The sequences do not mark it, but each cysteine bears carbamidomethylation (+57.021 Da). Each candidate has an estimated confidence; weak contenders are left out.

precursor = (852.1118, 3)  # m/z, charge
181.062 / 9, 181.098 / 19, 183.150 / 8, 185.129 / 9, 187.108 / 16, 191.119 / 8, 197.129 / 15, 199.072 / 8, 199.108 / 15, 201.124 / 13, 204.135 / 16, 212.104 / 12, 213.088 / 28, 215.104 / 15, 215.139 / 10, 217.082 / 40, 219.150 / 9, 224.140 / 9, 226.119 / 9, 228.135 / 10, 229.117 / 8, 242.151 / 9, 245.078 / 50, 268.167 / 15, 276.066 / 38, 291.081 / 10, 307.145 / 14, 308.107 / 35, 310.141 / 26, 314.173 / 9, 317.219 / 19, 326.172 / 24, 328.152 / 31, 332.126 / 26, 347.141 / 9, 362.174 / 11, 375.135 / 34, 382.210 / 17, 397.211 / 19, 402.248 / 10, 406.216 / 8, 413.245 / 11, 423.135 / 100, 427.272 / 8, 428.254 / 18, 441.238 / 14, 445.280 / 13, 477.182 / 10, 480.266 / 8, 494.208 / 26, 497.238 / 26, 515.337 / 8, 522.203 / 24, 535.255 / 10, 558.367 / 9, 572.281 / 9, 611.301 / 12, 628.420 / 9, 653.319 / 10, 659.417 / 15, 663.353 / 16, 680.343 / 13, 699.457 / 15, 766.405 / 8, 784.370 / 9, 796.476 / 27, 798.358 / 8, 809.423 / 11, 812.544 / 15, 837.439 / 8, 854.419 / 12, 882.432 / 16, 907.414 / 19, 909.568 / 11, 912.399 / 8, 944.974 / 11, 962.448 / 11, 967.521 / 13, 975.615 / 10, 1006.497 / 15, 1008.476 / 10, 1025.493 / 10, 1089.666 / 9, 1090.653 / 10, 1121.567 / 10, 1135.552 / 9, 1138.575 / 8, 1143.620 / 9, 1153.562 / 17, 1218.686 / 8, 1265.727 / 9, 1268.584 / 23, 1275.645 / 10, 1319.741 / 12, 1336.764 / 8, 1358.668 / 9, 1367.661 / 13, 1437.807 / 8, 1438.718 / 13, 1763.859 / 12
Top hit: FCDVVPGLNDTAENLLHTIQLGK
Match probability: 0.99
PTMs: only the fixed ones | Elemental formula: C112H180N30O36S | Calculated monoisotopic mass: 2553.2897 Da | Precursor mass error: +9.3 ppm | Explained intensity: 32% | Bond coverage: 14 of 22 | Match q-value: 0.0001 | Organism: Cavia porcellus | Stretches of unproven order: F1-C2, P6-D10, E13-L15, G22-K23
Identified fragments: [(204.135, "y2"), (317.219, "y3"), (445.280, "y4"), (558.367, "y5"), (659.417, "y6"), (796.476, "y7"), (909.568, "y8"), (1265.727, "y11"), (1336.764, "y12"), (1437.807, "y13"), (967.521, "y18^2"), (308.107, "b2"), (423.135, "b3"), (522.203, "b4"), (187.108, "y2-NH3"), (428.254, "y4-NH3"), (1319.741, "y12-NH3"), (494.208, "a4"), (268.167, "int(PGL)"), (314.173, "int(DVV)"), (375.135, "int(CDV)"), (382.210, "int(PGLN)"), (497.238, "int(PGLND)")]

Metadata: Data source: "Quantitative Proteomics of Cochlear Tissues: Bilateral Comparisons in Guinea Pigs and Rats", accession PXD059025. Species in the dataset: Rattus norvegicus and Cavia porcellus. The sample: run type: fraction series; material: cochlea (whole tissue); health: healthy; extract: SDS-PAGE in-gel trypsin digest; fraction: gel slice 4. Protease: trypsin. Spectra from Q Exactive, fragmentation method HCD.